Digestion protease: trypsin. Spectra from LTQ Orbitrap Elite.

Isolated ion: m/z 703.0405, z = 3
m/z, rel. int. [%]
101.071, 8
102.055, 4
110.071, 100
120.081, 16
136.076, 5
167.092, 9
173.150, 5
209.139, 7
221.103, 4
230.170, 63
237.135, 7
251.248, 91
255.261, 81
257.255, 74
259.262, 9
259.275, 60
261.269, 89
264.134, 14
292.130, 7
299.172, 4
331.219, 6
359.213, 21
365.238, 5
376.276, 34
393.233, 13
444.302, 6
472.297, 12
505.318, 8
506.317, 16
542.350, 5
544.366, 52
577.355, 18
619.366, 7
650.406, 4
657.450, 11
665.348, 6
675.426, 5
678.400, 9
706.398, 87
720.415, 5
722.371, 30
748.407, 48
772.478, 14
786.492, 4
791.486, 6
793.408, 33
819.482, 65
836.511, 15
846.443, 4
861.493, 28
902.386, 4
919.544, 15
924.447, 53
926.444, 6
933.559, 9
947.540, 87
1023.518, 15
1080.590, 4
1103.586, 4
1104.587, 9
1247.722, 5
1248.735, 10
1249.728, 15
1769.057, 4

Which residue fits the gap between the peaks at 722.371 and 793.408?
Peak-to-peak difference 71.037; matches alanine (A), residue mass 71.037.

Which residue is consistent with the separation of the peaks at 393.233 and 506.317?
Subtraction gives 113.084, which matches the residue mass of leucine or isoleucine (L/I) (113.084).

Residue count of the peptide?
14 amino acid residues.

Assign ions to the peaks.
376.276 (y1 +K[TMT6plex]) | 505.318 (y2 +E) | 665.348 (y3 +C[Carbamidomethyl]) | 722.371 (y4 +G) | 793.408 (y5 +A) | 924.447 (y6 +M) | 1023.518 (y7 +V) | 393.233 (b1 +[TMT6plex]-Y) | 506.317 (b2 +I) | 577.355 (b3 +A) | 706.398 (b4 +E) | 819.482 (b5 +L) | 947.540 (b6 +Q) | 365.238 (a1) | 678.400 (a4) | 791.486 (a5) | 919.544 (a6) | 101.071 (immonium Q) | 102.055 (immonium E) | 110.071 (immonium H) | 136.076 (immonium Y) | 230.170 (cleaved tag)

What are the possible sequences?
* [TMT6plex]-YIAELQHVMAGC[Carbamidomethyl]EK[TMT6plex] (confidence 99%)

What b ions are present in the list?
b1, b2, b3, b4, b5 and b6.

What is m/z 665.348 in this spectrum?
m/z 665.348: y3, the last 3 residues (CEK), charge 1+.

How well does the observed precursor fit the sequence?
The mass error is -0.5 ppm, as the calculated m/z is 703.0409.

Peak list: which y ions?
y1, y2, y3, y4, y5, y6 and y7.